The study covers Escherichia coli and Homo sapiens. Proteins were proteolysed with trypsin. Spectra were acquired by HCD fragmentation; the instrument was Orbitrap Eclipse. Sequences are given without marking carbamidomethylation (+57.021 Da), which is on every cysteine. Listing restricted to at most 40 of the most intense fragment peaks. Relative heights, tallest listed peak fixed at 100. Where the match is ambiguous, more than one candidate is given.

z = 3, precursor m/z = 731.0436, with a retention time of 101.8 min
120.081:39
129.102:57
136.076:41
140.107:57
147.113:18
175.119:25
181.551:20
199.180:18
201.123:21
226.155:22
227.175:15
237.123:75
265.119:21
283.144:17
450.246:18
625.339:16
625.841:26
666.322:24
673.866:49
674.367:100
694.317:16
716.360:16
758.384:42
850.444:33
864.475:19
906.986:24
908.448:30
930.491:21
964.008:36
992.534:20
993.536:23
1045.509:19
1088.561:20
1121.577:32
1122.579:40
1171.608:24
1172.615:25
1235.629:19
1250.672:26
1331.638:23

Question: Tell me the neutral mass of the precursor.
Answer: 2190.109 Da [(m/z − 1.00728) × 3].

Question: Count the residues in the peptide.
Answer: Its length is 17 residues.

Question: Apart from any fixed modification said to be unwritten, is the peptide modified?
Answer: Yes, it bears propionylation on K5 and propionylation on K6.

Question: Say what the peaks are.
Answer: 237.123 -> a2+ | 758.384 -> y12++ | 136.076 -> immonium Y | 120.081 -> immonium F | 964.008 -> y15++ | 850.444 -> y13++ | 908.448 -> y7+ | 175.119 -> y1+ | 666.322 -> y11++ | 906.986 -> y14++ | 1331.638 -> y11+ | 265.119 -> b2+ | 1045.509 -> y8+ | 450.246 -> y3+ | 283.144 -> y4++ | 694.317 -> y5+

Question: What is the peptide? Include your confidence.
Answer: TYNLK(prop)K(prop)GQTHTLEDFQR
Estimated probability: 0.90

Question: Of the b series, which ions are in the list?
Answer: b2.

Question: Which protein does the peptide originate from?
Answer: 3-hydroxyacyl-CoA dehydrogenase type-2 (HSD17B10, Q99714, Homo sapiens), residues 100 to 116.

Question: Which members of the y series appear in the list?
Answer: y1, y3, y4, y5, y7, y8, y11, y12, y13, y14 and y15.

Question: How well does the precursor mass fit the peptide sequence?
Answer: The expected m/z is 731.0429, making the error +0.9 ppm.